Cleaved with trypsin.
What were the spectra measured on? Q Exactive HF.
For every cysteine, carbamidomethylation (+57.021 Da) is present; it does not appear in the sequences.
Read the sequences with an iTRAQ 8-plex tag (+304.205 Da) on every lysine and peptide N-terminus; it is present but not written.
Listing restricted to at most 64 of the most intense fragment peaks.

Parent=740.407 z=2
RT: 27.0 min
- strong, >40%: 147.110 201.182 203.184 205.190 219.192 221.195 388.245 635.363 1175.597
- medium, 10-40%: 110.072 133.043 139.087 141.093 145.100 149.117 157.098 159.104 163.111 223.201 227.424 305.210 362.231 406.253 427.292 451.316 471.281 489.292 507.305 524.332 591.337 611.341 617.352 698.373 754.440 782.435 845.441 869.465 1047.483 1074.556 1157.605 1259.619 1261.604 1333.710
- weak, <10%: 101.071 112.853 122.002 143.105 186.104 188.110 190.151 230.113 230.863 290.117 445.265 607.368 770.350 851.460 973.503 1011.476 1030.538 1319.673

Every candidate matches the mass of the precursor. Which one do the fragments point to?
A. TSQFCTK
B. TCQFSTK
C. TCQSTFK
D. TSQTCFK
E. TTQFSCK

E
Matched fragment ions of the b and y series: 3 for A, 3 for B, 3 for C, 3 for D and 11 for E.

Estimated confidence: very high
What each peak is:
mz,ion
101.071,imm(Q)
133.043,imm(C(cam))
305.210,cleaved tag
406.253,b1
451.316,y1
489.292,b2-H2O
507.305,b2
607.368,a3
611.341,y2
617.352,b3-H2O
635.363,b3
698.373,y3
754.440,a4
782.435,b4
845.441,y4
851.460,b5-H2O
869.465,b5
973.503,y5
1011.476,b6-H2O
1074.556,y6